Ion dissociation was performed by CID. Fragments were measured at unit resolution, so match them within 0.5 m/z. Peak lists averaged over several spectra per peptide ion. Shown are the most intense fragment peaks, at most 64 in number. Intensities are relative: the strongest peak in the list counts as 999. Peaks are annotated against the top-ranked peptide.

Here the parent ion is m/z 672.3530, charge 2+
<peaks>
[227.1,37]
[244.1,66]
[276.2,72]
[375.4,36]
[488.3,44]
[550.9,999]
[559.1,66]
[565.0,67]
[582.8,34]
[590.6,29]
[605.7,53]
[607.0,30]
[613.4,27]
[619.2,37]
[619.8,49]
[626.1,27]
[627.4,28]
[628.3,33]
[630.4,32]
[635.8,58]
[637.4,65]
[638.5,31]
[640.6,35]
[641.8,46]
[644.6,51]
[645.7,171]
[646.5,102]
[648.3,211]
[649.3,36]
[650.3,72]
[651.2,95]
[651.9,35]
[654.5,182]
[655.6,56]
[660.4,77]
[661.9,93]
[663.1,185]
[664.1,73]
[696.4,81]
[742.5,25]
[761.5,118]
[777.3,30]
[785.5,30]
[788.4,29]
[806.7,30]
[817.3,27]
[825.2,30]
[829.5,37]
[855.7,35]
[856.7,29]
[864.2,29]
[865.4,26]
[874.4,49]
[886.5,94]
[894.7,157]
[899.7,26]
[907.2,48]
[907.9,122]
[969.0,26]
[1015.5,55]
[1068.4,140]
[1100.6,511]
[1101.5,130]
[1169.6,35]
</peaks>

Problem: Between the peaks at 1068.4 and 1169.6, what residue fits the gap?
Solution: gap=101.2; residue=threonine (T); residue mass=101.0

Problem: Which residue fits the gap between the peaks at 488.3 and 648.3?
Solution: The two peaks differ by 160.0; this matches cysteine (C) with carbamidomethylation, residue mass 160.0.

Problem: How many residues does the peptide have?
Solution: Peptide length = 11 residues.

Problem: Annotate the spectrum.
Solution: 276.2: y2 | 488.3: y4 | 648.3: y5 | 761.5: y6 | 1100.6: y9 | 550.9: y9++ | 244.1: b2 | 696.4: b6 | 1068.4: b9 | 1169.6: b10 | 630.4: y5-H2O | 227.1: b2-NH3 | 649.3: y5 13C | 1101.5: y9 13C

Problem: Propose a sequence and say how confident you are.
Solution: DQPELLC(+57.02)LVTR
ID confidence: confident, 99%
Competing matches: none in contention

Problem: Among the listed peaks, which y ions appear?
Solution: y2, y4, y5, y6 and y9.

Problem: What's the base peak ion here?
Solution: For m/z 550.9, the assignment is y9++: the last 9 residues (PELLCLVTR), charge 2+.